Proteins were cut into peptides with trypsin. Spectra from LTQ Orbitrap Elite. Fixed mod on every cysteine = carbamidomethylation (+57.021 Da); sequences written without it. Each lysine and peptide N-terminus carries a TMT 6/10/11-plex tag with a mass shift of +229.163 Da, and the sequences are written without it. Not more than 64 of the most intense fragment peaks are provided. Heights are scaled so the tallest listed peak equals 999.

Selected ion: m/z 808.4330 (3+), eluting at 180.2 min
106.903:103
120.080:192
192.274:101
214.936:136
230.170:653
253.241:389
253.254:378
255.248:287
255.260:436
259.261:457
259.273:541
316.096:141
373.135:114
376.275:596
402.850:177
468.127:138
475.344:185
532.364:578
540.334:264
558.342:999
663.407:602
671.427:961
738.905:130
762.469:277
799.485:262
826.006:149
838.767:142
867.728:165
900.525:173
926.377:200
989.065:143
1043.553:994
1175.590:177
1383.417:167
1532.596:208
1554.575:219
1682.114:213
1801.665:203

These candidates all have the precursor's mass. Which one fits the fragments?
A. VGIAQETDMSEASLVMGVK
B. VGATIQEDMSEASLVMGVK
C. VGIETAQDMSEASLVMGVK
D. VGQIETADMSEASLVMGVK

B, peptide VGATIQEDMSEASLVMGVK. Compare the matched b and y ions: 6 for A, 9 for B, 6 for C and 6 for D.

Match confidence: firm, 99%
Annotation:
| m/z | ion |
|---|---|
| 230.170 | tag ion |
| 373.135 | int(QED) |
| 376.275 | y1 |
| 475.344 | y2 |
| 532.364 | y3 |
| 540.334 | b4-H2O |
| 558.342 | b4 |
| 663.407 | y4 |
| 671.427 | b5 |
| 762.469 | y5 |
| 799.485 | b6 |
| 1043.553 | b8 |